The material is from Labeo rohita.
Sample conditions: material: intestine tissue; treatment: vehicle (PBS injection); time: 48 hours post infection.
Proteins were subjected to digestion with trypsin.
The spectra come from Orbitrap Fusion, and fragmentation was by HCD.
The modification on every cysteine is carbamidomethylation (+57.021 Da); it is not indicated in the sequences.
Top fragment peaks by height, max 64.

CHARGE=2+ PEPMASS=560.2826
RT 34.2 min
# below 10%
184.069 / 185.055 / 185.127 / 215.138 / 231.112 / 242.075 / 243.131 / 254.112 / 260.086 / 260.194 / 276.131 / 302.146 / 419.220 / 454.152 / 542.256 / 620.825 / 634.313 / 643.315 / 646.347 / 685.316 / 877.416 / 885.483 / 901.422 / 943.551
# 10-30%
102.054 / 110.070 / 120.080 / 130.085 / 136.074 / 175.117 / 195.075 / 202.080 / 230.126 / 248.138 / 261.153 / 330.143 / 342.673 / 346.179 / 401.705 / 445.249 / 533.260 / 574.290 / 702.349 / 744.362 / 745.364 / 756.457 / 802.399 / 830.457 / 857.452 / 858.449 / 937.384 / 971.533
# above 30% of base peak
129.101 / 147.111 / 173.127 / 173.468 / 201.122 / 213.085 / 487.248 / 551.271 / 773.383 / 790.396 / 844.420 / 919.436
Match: QFAAQEVGNR - 99%
Explained intensity: 29%
Backbone bonds with an ion: 7 of 9
Precursor neutral mass: 1118.551 Da
Residues the ladder does not order: Q1-F2, G8-N9
Peak identities: {"175.117": "y1", "346.179": "y3", "445.249": "y4", "574.290": "y5", "702.349": "y6", "773.383": "y7", "844.420": "y8", "276.131": "b2", "685.316": "y6-NH3", "342.673": "y6-H2O^2", "487.248": "y9-H2O^2", "330.143": "b3-NH3", "248.138": "a2", "551.271": "precursor-H2O^2", "102.054": "immonium E", "120.080": "immonium F"}